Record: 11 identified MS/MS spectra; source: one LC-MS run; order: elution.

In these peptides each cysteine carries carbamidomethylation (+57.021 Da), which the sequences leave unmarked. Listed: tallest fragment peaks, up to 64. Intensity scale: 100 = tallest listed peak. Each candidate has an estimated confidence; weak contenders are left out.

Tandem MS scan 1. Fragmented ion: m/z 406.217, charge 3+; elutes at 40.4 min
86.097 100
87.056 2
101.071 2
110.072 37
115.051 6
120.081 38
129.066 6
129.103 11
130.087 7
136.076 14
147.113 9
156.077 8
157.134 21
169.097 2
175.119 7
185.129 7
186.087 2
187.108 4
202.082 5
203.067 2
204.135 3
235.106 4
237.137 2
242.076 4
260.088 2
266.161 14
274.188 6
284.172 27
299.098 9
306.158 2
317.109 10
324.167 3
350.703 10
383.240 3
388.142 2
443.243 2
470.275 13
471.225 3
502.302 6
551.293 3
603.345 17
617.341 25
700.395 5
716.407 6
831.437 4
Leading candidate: LAGGSDVFSVHK
Confidence in the match: very high, 99%
Formula: C54H85N15O17; Measured neutral mass: 1215.629 Da
Fragment assignments:
147.113 y1
284.172 y2
383.240 y3
470.275 y4
617.341 y5
716.407 y6
831.437 y7
185.129 b2
129.103 y1-H2O
130.087 y1-NH3
266.161 y2-H2O
157.134 a2
87.056 internal GG-CO
101.071 internal AG-CO
115.051 internal GG
129.066 internal AG
169.097 internal SV-H2O
186.087 internal AGG
187.108 internal SV
202.082 internal GGS
203.067 internal SD
235.106 internal FS
237.137 internal VH
242.076 internal GSD-H2O
260.088 internal GSD
306.158 internal SVH-H2O
317.109 internal GGSD
324.167 internal SVH
86.097 imm L/I
110.072 imm H
120.081 imm F

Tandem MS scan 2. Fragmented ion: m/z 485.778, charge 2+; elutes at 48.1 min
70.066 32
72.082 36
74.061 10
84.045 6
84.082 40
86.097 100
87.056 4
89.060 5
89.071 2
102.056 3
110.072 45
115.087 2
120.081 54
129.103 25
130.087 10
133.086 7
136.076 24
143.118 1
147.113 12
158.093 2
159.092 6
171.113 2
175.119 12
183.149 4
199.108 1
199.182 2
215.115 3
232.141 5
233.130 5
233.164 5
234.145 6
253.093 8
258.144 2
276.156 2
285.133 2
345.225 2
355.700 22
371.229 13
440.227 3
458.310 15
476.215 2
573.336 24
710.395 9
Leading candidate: LFHDLIGR
Confidence in the match: very high, 99%
Formula: C45H71N13O11; Measured neutral mass: 969.541 Da
Fragment assignments:
175.119 y1
232.141 y2
345.225 y3
458.310 y4
573.336 y5
710.395 y6
355.700 y6++
158.093 y1-NH3
215.115 y2-NH3
233.164 a2
143.118 internal IG-CO
171.113 internal IG
253.093 internal HD
285.133 internal FH
86.097 imm L/I
110.072 imm H
120.081 imm F

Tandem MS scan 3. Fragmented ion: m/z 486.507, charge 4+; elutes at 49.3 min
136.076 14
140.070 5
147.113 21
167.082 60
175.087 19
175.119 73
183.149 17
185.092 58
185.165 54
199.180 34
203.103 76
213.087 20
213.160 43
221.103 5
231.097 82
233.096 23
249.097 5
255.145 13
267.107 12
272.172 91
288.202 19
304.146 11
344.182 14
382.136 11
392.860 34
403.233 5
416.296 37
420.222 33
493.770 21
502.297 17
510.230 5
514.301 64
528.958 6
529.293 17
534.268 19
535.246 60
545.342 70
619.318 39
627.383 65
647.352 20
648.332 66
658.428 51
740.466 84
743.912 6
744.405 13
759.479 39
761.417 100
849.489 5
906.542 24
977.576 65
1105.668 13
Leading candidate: EMVPDEHKAFTLELRK
Confidence in the match: very high, 99%
Formula: C86H139N23O26S; Measured neutral mass: 1941.999 Da
Fragment assignments:
147.113 y1
416.296 y3
545.342 y4
658.428 y5
759.479 y6
906.542 y7
977.576 y8
1105.668 y9
743.912 y12++
510.230 b9-H2O++
233.096 a2
344.182 internal TLE
382.136 internal DEH

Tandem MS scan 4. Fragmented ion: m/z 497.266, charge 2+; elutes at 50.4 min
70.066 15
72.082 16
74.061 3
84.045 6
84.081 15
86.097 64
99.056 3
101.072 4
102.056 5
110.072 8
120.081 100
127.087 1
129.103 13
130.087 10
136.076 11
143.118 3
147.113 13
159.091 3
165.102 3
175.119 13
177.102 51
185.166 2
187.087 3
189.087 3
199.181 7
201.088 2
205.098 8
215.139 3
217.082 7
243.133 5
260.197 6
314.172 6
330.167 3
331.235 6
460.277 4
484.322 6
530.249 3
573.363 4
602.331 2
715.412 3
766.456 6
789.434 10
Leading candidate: GFSEIEAIK
Confidence in the match: very high, 99%
Formula: C45H72N10O15; Measured neutral mass: 992.517 Da
Fragment assignments:
147.113 y1
260.197 y2
331.235 y3
460.277 y4
573.363 y5
789.434 y7
205.098 b2
129.103 y1-H2O
130.087 y1-NH3
187.087 b2-H2O
177.102 a2
189.087 internal SE-CO
201.088 internal EA
215.139 internal EI-CO
217.082 internal SE
243.133 internal EI
314.172 internal IEA
330.167 internal SEI
84.045 imm E-H2O
84.081 imm K-NH3
86.097 imm L/I
102.056 imm E
120.081 imm F

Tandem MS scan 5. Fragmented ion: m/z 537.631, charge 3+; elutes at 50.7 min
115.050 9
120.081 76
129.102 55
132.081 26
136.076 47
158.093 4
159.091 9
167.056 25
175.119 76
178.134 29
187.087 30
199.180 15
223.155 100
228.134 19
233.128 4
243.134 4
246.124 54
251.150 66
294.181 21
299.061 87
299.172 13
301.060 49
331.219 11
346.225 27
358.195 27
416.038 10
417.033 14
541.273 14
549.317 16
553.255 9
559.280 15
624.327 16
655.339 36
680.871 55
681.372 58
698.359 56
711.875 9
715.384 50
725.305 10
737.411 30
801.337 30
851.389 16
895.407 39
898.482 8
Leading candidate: HLLNAFSLPASERR
Confidence in the match: very high, 99%
Formula: C71H115N23O20; Measured neutral mass: 1609.871 Da
Fragment assignments:
175.119 y1
331.219 y2
715.384 y6
358.195 y6++
624.327 y11++
680.871 y12++
737.411 y13++
251.150 b2
549.317 b5
158.093 y1-NH3
698.359 y6-NH3
898.482 y8-NH3
346.225 b3-H2O
223.155 a2
228.134 internal LN
299.172 internal LNA
541.273 internal PASER
120.081 imm F
681.372 y12++ isotope

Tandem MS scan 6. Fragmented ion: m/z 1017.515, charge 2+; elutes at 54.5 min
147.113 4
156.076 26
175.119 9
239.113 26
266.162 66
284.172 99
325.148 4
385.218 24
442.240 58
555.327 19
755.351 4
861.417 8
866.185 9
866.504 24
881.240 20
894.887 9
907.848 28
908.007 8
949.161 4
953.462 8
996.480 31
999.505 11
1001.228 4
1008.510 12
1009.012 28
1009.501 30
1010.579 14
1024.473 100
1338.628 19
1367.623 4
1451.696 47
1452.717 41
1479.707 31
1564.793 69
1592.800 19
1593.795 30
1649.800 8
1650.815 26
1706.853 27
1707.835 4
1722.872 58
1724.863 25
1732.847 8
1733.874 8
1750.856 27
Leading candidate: RLGMGTNMYPSSALLGTHK
Confidence in the match: high, 90%
Formula: C87H144N26O26S2; Measured neutral mass: 2033.015 Da
Fragment assignments:
147.113 y1
284.172 y2
385.218 y3
442.240 y4
555.327 y5
1010.579 y10
1707.835 y16
861.417 b8
1024.473 b9
1479.707 b14
1592.800 b15
1649.800 b16
1750.856 b17
266.162 y2-H2O
1732.847 b17-H2O
996.480 a9
1564.793 a15
1722.872 a17
1008.510 parent-H2O++
1009.012 parent-NH3++
239.113 internal TH
1593.795 b15 isotope

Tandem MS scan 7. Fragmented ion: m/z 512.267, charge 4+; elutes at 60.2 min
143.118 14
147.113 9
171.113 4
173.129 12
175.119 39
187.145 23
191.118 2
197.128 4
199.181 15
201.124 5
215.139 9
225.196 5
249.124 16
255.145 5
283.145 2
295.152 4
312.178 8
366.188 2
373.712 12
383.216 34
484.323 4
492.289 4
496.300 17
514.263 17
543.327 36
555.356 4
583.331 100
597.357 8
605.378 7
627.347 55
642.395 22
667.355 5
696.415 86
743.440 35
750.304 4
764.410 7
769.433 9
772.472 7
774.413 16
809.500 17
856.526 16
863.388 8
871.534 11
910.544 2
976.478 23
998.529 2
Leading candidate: IIREDFSDCTIISIAHR
Confidence in the match: very high, 99%
Formula: C88H144N26O28S; Measured neutral mass: 2045.039 Da
Fragment assignments:
175.119 y1
312.178 y2
383.216 y3
496.300 y4
583.331 y5
696.415 y6
809.500 y7
910.544 y8
627.347 b5
774.413 b6
976.478 b8
295.152 y2-NH3
366.188 y3-NH3
199.181 a2
173.129 internal IS-CO
187.145 internal TI-CO
197.128 internal TI-H2O
201.124 internal IS
215.139 internal TI
514.263 internal IRED

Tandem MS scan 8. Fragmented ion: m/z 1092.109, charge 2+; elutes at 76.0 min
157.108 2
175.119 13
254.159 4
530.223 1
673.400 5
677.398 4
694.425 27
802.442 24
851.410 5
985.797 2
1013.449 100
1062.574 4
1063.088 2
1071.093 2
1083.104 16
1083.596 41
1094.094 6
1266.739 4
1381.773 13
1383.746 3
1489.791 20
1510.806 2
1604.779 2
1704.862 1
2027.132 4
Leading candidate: RPLLVDTASSLLDEQSLAVR
Confidence in the match: high, 90%
Formula: C94H163N27O32; Measured neutral mass: 2182.203 Da
Fragment assignments:
175.119 y1
673.400 y6
802.442 y7
1489.791 y14
2027.132 y19
254.159 b2
694.425 b6
1266.739 b12
1381.773 b13
1510.806 b14
157.108 y1-H2O
677.398 b6-NH3
1083.104 parent-H2O++
1083.596 parent-NH3++

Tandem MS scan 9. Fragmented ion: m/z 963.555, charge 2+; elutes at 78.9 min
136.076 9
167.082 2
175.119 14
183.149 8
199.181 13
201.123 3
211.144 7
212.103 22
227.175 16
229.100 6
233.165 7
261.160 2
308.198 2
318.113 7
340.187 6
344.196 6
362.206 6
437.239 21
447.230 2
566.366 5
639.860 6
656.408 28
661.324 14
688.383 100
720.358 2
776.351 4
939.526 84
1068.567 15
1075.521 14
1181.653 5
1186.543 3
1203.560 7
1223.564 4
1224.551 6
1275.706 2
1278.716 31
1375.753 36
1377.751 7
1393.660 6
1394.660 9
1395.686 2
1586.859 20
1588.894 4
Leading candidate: ILLPNPPIEPGEPAISIR
Confidence in the match: very high, 99%
Formula: C89H148N22O25; Measured neutral mass: 1925.095 Da
Fragment assignments:
175.119 y1
656.408 y6
939.526 y9
1068.567 y10
1181.653 y11
1278.716 y12
639.860 y12++
1375.753 y13
688.383 y13++
1586.859 y15
227.175 b2
199.181 a2
183.149 internal LP-CO
201.123 internal IS
211.144 internal LP
212.103 internal PN
308.198 internal PPI
340.187 internal PIE
437.239 internal PPIE

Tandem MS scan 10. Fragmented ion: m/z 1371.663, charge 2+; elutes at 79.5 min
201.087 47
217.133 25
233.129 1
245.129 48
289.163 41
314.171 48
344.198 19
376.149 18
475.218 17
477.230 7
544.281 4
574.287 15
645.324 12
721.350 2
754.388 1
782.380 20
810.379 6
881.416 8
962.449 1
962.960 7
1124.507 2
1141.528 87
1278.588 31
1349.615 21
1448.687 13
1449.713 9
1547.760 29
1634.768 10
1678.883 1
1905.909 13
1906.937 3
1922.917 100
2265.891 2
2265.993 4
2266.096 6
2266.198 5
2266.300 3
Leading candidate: AELYPFVPYDVVAHPYASGVYDNR
Confidence in the match: very high, 99%
Formula: C129H180N30O37; Measured neutral mass: 2741.311 Da
Fragment assignments:
289.163 y2
810.379 y7
881.416 y8
1141.528 y10
1278.588 y11
1349.615 y12
1448.687 y13
1547.760 y14
1922.917 y17
2266.096 y20
201.087 b2
314.171 b3
477.230 b4
574.287 b5
721.350 b6
1124.507 y10-NH3
217.133 internal PF-CO
245.129 internal PF
344.198 internal PFV
376.149 internal PYD
475.218 internal VPYD
645.324 internal PYDVVA

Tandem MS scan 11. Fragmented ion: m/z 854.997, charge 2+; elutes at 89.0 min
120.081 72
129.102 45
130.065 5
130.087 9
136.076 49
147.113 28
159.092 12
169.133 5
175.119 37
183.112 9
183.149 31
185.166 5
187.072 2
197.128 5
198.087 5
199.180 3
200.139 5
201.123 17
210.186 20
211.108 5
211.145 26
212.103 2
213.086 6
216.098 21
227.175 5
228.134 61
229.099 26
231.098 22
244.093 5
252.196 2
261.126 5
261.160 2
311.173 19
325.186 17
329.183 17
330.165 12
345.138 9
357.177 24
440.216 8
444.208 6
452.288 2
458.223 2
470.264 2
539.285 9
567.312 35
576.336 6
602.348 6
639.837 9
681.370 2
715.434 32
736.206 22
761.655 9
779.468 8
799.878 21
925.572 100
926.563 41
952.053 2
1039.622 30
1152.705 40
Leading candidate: LNTEVLNPLLQDLVK
Confidence in the match: very high, 99%
Formula: C77H133N19O24; Measured neutral mass: 1707.979 Da
Fragment assignments:
147.113 y1
602.348 y5
715.434 y6
925.572 y8
1039.622 y9
1152.705 y10
228.134 b2
329.183 b3
458.223 b4
129.102 y1-H2O
130.087 y1-NH3
211.108 b2-NH3
311.173 b3-H2O
440.216 b4-H2O
539.285 b5-H2O
200.139 a2
325.186 internal LNP
330.165 internal TEV
345.138 internal NTE
357.177 internal LQD
444.208 internal NTEV
452.288 internal PLLQ
470.264 internal LLQD
567.312 internal PLLQD

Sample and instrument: Sampled organism(s): Arabidopsis thaliana. Sample details: strain: Col-0; material: roots; treatment: naphthyl acetic acid; dose: 5 µM; time: 3 days after treatment (17 days growth); medium: 0.3x Murashige and Skoog, 1% sucrose, liquid; extract: anti-GFP co-immunoprecipitation of crosslinked microsomes. Digestion of the proteins employed trypsin. Instrument for these spectra: Q Exactive.